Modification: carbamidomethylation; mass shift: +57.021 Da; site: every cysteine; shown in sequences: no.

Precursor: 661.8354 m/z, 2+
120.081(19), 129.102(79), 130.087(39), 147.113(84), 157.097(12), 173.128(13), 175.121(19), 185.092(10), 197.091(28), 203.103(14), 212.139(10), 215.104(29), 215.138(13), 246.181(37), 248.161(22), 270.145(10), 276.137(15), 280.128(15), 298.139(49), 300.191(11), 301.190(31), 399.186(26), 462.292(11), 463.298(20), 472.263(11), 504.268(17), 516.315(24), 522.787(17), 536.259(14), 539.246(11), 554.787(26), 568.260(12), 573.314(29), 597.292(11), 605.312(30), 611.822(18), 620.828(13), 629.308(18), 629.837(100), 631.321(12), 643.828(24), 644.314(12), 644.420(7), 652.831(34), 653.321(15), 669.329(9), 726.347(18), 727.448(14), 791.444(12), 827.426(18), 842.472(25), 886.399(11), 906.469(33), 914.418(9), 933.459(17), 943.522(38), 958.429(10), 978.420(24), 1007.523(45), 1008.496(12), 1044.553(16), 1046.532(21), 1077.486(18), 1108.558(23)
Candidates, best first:
- (+42.01)-ATTTDM(+15.99)KGNVVK	0.99
Elemental formula: C54H95N15O21S
Calculated monoisotopic mass: 1321.6548 Da
Precursor mass error: +1.1 ppm
Matched intensity: 67%
Cleavages seen: 10 of 11
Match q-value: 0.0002
Protein match: 26S proteasome non-ATPase regulatory subunit 12 (Psmd12, A0A2B4SU00)
Protein positions: 2-13
Protein's organism: Stylophora pistillata
Neutral mass: 1321.656 Da
Annotated peaks:
120.081(19) "?", 129.102(79) "y1-H2O", 130.087(39) "y1-NH3", 147.113(84) "y1", 157.097(12) "?", 173.128(13) "?", 175.121(19) "?", 185.092(10) "int TT-H2O", 197.091(28) "b2-H2O", 203.103(14) "int TT", 212.139(10) "?", 215.104(29) "b2", 215.138(13) "?", 246.181(37) "y2", 248.161(22) "?", 270.145(10) "?", 276.137(15) "int M(+15.99)K", 280.128(15) "?", 298.139(49) "b3-H2O", 300.191(11) "?", 301.190(31) "?", 399.186(26) "b4-H2O", 462.292(11) "?", 463.298(20) "?", 472.263(11) "y9-CH4SO^2", 504.268(17) "y9^2", 516.315(24) "y5", 522.787(17) "y10-CH4SO^2", 536.259(14) "?", 539.246(11) "b10^2", 554.787(26) "y10^2", 568.260(12) "?", 573.314(29) "y11-CH4SO^2", 597.292(11) "?", 605.312(30) "y11^2", 611.822(18) "?", 620.828(13) "?", 629.308(18) "?", 629.837(100) "precursor-CH4SO^2", 631.321(12) "?", 643.828(24) "?", 644.314(12) "?", 644.420(7) "y6", 652.831(34) "precursor-H2O^2", 653.321(15) "precursor-NH3^2", 669.329(9) "?", 726.347(18) "?", 727.448(14) "y7-CH4SO", 791.444(12) "y7", 827.426(18) "?", 842.472(25) "y8-CH4SO", 886.399(11) "?", 906.469(33) "y8", 914.418(9) "b9-CH4SO", 933.459(17) "?", 943.522(38) "y9-CH4SO", 958.429(10) "?", 978.420(24) "b9", 1007.523(45) "y9", 1008.496(12) "?", 1044.553(16) "?", 1046.532(21) "?", 1077.486(18) "b10", 1108.558(23) "y10"

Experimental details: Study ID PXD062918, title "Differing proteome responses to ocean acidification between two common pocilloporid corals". Species sampled: Stylophora pistillata. The study asks how two pocilloporid corals, Stylophora pistillata and Pocillopora damicornis, adjust their proteomes to ocean acidification. Colonies were kept for about two months in seawater at control (~480 ppm), moderate (~940 ppm) or high (~2800 ppm) pCO2, and whole-body tissue was analysed by label-free quantitative proteomics with three or more replicates per species and treatment. Sample details: material: whole body tissue; treatment: seawater pCO2 ~940 ppm; time: 62 days; medium: seawater at 28 C; method: Q Exactive HF, label-free. For digestion, trypsin was used. Fragmented by HCD.